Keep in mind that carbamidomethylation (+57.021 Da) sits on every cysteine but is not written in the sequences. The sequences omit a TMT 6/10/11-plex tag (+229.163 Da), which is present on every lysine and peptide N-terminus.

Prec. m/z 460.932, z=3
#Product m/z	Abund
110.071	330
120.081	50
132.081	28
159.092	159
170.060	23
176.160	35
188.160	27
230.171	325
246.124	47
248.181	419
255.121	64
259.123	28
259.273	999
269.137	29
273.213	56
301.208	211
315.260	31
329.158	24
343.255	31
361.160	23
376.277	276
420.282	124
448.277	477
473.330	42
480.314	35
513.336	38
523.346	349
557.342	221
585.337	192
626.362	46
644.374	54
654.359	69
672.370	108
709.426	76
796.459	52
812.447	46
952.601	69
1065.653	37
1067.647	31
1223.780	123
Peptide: AFHSWFK - secure, 99%
Mods: only the fixed ones
Calculated monoisotopic mass: 1379.7756 Da
Explained intensity: 58%
Bond coverage: 6 of 6
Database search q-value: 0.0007
Protein's organism: Bacillus subtilis
Neutral mass: 1379.774 Da
Residues the ladder does not order: none
Ion assignments:
mz,ion
376.28,y1
523.35,y2
709.43,y3
796.46,y4
301.21,b1
448.28,b2
585.34,b3
672.37,b4
654.36,b4-H2O
273.21,a1
420.28,a2
557.34,a3
644.37,a4
110.07,immonium H
120.08,immonium F
159.09,immonium W
230.17,tag ion

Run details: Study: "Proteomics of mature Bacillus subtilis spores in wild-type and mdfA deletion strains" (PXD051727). The sample comes from Bacillus subtilis PY79. Sample details: strain: PY79; material: mature spores; extract: high pH reversed-phase peptide fraction; fraction: 8. Enzyme: trypsin. MS/MS acquired on Orbitrap Fusion.